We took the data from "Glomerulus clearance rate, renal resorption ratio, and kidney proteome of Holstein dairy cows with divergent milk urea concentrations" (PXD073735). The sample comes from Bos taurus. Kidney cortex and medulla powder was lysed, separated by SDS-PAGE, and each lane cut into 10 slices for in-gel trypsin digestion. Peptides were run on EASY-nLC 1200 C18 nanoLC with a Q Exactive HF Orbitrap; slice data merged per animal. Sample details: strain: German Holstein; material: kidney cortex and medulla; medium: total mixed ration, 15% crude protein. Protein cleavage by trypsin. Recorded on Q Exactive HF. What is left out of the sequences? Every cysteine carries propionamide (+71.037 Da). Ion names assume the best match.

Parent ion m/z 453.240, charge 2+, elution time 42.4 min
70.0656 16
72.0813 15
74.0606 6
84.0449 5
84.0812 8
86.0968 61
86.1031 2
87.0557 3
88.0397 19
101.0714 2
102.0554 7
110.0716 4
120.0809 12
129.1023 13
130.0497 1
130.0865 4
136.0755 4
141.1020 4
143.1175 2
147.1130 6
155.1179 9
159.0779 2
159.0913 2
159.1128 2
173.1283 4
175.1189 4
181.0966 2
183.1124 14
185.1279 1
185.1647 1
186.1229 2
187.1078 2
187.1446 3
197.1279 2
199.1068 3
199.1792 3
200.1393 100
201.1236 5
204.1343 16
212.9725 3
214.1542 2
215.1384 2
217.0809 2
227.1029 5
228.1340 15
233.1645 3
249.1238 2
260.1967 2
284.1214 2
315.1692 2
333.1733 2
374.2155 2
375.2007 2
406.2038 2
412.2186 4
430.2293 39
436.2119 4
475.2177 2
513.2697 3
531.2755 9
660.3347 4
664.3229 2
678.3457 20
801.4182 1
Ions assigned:
147.1130,y1
204.1343,y2
333.1733,y3
430.2293,y4
531.2755,y5
678.3457,y6
228.1340,b2
375.2007,b3
129.1023,y1-H2O
130.0865,y1-NH3
186.1229,y2-H2O
187.1078,y2-NH3
315.1692,y3-H2O
412.2186,y4-H2O
513.2697,y5-H2O
660.3347,y6-H2O
87.0557,a1
200.1393,a2
181.0966,int(TP-H2O)
199.1068,int(TP)
227.1029,int(PE)
249.1238,int(FT)
284.1214,int(PEG)
475.2177,int(FTPE)
70.0656,imm(P)
74.0606,imm(T)
84.0449,imm(E-H2O)
84.0812,imm(K-NH3)
86.0968,imm(L/I)
102.0554,imm(E)
120.0809,imm(F)
Leading candidate: NIFTPEGK
How sure: 99%
Mods: none
Molecular formula: C41H64N10O13
Calculated mass: 904.4654 Da
Share of listed intensity explained: 74%
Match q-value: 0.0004
From protein: Mitochondrial carnitine/acylcarnitine carrier protein (SLC25A20, Q3SZA4)
Protein's organism: Bos taurus